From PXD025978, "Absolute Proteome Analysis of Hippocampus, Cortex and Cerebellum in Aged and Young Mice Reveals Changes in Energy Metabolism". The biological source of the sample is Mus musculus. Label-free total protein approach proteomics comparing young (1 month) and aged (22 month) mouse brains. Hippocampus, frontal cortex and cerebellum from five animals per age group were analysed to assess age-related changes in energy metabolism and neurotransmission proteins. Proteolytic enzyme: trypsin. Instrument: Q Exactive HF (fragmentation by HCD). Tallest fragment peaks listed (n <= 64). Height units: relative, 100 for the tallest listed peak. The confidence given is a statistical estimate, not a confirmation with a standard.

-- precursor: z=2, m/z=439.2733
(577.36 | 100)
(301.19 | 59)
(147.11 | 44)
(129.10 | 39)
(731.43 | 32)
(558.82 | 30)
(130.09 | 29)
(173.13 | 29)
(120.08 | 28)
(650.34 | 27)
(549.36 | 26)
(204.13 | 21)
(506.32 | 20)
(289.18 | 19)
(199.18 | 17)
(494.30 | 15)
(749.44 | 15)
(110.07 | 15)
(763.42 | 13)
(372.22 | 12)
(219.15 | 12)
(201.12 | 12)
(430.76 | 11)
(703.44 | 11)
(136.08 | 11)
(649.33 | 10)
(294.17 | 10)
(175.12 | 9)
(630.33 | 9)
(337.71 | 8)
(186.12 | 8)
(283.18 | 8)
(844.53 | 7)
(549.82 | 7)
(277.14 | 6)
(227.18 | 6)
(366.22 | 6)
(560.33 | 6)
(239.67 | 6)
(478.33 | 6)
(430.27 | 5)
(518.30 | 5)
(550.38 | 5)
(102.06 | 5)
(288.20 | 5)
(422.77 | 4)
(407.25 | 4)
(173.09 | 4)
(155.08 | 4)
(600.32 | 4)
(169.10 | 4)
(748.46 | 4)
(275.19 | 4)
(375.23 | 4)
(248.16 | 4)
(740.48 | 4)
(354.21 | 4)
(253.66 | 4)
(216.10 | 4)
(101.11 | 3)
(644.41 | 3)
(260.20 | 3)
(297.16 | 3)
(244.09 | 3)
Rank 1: HRIVAPGK
Certainty: 99%
Elemental formula: C39H68N14O9 | Mass error: +3.0 ppm | Matched intensity: 61% | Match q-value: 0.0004 | Measured neutral mass: 876.532 Da
Peak labels: {"imm(K)": 101.11, "imm(H)": 110.07, "y1-H2O": 129.10, "y1-NH3": 130.09, "y1": 147.11, "internal PG": 155.08, "internal AP": 169.10, "y2-H2O": 186.12, "y2": 204.13, "b4++": 253.66, "b2-NH3": 277.14, "y3-H2O": 283.18, "b5++": 289.18, "b2": 294.17, "y3": 301.19, "b6++": 337.71, "y4-H2O": 354.21, "b7++": 366.22, "y4": 372.22, "b3": 407.25, "precursor-H2O++": 430.27, "precursor-NH3++": 430.76, "b4": 506.32, "a5": 549.36, "b5-NH3": 560.33, "b5": 577.36, "a7": 703.44, "b7": 731.43, "y7": 740.48}